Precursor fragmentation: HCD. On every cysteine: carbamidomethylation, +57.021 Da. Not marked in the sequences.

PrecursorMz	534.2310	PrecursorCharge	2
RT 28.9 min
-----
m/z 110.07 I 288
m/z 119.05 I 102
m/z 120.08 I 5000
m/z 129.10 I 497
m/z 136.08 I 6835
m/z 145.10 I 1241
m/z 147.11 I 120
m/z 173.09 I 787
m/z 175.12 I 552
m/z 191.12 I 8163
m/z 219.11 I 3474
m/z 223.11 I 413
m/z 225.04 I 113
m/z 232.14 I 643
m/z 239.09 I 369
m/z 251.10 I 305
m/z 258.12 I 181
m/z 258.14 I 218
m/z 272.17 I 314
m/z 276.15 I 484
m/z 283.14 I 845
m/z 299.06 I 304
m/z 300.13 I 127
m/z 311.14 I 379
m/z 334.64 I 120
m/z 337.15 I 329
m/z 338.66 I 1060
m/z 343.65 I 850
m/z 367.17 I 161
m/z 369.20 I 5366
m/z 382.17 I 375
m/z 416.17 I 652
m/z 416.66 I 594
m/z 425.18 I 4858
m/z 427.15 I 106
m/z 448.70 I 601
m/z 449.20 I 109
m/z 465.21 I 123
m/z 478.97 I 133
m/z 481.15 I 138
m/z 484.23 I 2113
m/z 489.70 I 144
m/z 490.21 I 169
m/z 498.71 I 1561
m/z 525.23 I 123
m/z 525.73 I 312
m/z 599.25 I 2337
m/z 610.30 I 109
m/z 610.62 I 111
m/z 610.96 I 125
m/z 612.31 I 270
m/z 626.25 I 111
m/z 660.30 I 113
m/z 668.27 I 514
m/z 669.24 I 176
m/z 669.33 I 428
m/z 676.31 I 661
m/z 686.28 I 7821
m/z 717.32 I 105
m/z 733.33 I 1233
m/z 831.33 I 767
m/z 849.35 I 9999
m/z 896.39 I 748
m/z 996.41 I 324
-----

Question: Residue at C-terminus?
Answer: Arginine (R).

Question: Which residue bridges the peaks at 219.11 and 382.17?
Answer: gap=163.06; residue=tyrosine (Y); residue mass=163.06

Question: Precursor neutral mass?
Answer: The value is 1066.447 Da, the product of (m/z − 1.00728) and 2.

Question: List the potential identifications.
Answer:
#1 AFYSDDHGR - 0.99

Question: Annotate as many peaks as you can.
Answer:
imm H 110.07
imm F 120.08
imm Y 136.08
y1 175.12
a2 191.12
b2 219.11
int. YS-CO 223.11
y2 232.14
int. YS 251.10
int. FY-CO 283.14
y5++ 300.13
int. FY 311.14
y6-H2O++ 334.64
y6++ 343.65
y3 369.20
b3 382.17
y7-H2O++ 416.17
y7-NH3++ 416.66
y7++ 425.18
int. YSDD 481.15
y4 484.23
y8-H2O++ 489.70
y8-H2O++ M+1 490.21
y8++ 498.71
precursor-H2O++ 525.23
y5 599.25
y6-H2O 668.27
y6 686.28
y7-H2O 831.33
y7 849.35
y8 996.41

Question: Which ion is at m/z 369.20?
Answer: Assignment for m/z 369.20: y3, i.e. the last 3 residues (HGR), charge 1+.

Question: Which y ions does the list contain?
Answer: y1, y2, y3, y4, y5, y6, y7 and y8.